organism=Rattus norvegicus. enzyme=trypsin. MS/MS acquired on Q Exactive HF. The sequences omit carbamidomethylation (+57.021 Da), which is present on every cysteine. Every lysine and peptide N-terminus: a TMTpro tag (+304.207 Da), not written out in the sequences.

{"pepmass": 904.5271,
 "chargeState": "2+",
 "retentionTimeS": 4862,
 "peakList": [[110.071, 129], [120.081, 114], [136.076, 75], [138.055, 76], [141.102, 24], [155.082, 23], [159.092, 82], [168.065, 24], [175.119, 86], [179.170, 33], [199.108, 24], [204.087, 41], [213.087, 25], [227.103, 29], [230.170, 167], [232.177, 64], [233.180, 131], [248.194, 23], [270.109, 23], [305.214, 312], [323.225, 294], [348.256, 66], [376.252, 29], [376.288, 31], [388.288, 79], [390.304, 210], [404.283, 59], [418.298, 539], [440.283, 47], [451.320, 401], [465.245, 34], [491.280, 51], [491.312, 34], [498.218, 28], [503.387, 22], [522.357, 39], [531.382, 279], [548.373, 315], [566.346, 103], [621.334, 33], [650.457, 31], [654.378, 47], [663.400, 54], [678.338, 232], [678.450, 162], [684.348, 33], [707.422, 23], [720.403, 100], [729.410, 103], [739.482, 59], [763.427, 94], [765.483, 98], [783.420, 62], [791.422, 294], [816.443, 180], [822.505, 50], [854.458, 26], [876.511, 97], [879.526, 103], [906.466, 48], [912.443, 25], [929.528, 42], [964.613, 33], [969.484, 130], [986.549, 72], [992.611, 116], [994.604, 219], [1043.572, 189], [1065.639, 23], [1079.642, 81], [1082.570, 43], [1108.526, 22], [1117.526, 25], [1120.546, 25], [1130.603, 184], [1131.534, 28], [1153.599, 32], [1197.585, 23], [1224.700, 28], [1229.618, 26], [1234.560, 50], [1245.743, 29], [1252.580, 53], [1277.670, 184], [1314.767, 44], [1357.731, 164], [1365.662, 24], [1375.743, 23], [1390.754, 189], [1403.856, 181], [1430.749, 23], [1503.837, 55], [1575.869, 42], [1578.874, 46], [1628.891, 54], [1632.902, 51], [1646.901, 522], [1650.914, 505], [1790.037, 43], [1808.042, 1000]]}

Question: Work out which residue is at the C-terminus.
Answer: K (lysine).

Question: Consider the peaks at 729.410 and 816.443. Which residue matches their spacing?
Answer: Between the peaks lies a gap of 87.033, matching serine (S), for which the residue mass is 87.032.

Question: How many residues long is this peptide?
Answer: 11 residues in total.

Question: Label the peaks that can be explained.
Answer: imm. F 120.081 | imm. Y 136.076 | whole tag 305.214 | a1 390.304 | b1 418.298 | y1 451.320 | a2 503.387 | b2 531.382 | y2 566.346 | a3 650.457 | b3 678.450 | y3 729.410 | b4 765.483 | y4 816.443 | b5 822.505 | b6 879.526 | y5 929.528 | a7 964.613 | y6 986.549 | b7 992.611 | y7 1043.572 | b8 1079.642 | y8 1130.603 | b9-H2O 1224.700 | y9 1277.670 | b10 1357.731 | y10 1390.754 | parent 1808.042

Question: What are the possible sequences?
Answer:
  IIFSGGLSYDK (99%)